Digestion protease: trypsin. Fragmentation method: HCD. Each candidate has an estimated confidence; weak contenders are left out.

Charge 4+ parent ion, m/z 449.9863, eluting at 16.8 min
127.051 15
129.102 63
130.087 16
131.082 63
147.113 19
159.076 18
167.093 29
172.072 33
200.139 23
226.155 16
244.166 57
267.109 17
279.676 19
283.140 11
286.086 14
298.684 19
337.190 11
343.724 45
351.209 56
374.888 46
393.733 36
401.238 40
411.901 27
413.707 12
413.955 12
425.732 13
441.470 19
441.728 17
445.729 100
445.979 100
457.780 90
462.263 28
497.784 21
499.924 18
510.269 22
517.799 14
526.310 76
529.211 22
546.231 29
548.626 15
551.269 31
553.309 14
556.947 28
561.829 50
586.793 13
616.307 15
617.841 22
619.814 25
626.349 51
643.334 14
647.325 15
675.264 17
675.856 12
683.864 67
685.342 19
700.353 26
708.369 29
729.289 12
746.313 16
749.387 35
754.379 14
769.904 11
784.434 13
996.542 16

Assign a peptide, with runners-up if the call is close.
KGNMDEAHIDQVRRK (99%)

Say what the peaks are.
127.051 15 ?
129.102 63 y1-H2O
130.087 16 y1-NH3
131.082 63 ?
147.113 19 y1
159.076 18 ?
167.093 29 ?
172.072 33 internal-GN
200.139 23 ?
226.155 16 ?
244.166 57 ?
267.109 17 ?
279.676 19 ?
283.140 11 b3-NH3
286.086 14 ?
298.684 19 ?
337.190 11 ?
343.724 45 y5(2+)
351.209 56 y8(3+)
374.888 46 y9(3+)
393.733 36 ?
401.238 40 y6(2+)
411.901 27 ?
413.707 12 ?
413.955 12 ?
425.732 13 ?
441.470 19 ?
441.728 17 ?
445.729 100 precursor-NH3(4+)
445.979 100 precursor-NH3(4+)+i
457.780 90 y7(2+)
462.263 28 ?
497.784 21 ?
499.924 18 y12(3+)
510.269 22 ?
517.799 14 y8-NH3(2+)
526.310 76 y8(2+)
529.211 22 b5-NH3
546.231 29 b5
548.626 15 ?
551.269 31 ?
553.309 14 ?
556.947 28 y14(3+)
561.829 50 y9(2+)
586.793 13 ?
616.307 15 ?
617.841 22 y10-NH3(2+)
619.814 25 ?
626.349 51 y10(2+)
643.334 14 ?
647.325 15 ?
675.264 17 ?
675.856 12 ?
683.864 67 y11(2+)
685.342 19 ?
700.353 26 ?
708.369 29 ?
729.289 12 b7-NH3
746.313 16 b7
749.387 35 y12(2+)
754.379 14 ?
769.904 11 ?
784.434 13 ?
996.542 16 ?

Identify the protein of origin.
Lysine-rich nucleolar protein 1 (KNOP1, Q1ED39), residues 319 to 333.

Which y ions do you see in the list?
y1, y5, y6, y7, y8, y9, y10, y11, y12 and y14.